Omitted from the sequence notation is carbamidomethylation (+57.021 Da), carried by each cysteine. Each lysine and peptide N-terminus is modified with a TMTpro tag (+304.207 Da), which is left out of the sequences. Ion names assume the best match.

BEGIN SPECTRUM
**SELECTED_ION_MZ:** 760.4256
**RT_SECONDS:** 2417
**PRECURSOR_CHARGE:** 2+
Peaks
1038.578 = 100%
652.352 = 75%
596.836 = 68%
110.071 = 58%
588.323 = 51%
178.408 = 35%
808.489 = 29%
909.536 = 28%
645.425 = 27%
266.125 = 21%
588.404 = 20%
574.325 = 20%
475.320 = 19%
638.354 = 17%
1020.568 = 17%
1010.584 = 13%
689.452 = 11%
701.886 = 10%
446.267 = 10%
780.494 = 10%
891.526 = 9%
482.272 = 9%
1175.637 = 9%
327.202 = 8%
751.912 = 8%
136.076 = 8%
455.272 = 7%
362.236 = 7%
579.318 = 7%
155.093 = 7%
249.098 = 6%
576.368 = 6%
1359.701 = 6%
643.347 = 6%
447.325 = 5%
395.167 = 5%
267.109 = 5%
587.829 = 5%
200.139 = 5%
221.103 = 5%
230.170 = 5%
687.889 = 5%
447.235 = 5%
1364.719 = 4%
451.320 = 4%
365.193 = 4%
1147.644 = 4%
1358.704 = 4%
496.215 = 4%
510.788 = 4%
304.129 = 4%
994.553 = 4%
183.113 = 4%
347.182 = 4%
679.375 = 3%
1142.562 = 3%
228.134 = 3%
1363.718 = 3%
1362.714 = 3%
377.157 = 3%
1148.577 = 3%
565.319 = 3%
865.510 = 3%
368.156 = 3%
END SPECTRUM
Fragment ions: 482.272 y4 | 362.236 b1 +G | 475.320 b2 +I | 588.404 b3 +L | 645.425 b4 +G | 808.489 b5 +Y | 909.536 b6 +T | 1038.578 b7 +E | 1175.637 b8 +H | 588.323 b8^2 | 652.352 b9^2 +Q | 701.886 b10^2 +V | 327.202 y3-H2O | 891.526 b6-H2O | 1020.568 b7-H2O | 579.318 b8-H2O^2 | 643.347 b9-H2O^2 | 447.325 a2 | 780.494 a5 | 1010.584 a7 | 1147.644 a8 | 751.912 p-NH3^2 | 200.139 internal-QV-CO | 228.134 internal-QV | 249.098 internal-EH-H2O | 266.125 internal-HQ | 267.109 internal-EH | 365.193 internal-HQV | 368.156 internal-TEH | 377.157 internal-EHQ-H2O | 395.167 internal-EHQ | 496.215 internal-TEHQ | 110.071 Imm-H | 136.076 Imm-Y
Peptide matches:
* GILGYTEHQVV, almost certain
PTMs: only the fixed ones | Backbone bonds with an ion: 10 of 10 | Protein match: Glyceraldehyde-3-phosphate dehydrogenase (GAPDH, P04406) | Position in protein: 272-282 | Precursor neutral mass: 1518.837 Da | Specificity: one end was not made by the enzyme

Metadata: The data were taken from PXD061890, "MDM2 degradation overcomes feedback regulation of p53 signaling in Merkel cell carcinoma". The sample comes from Homo sapiens. Protease: trypsin. MS/MS on Orbitrap Fusion Lumos, fragmentation by HCD.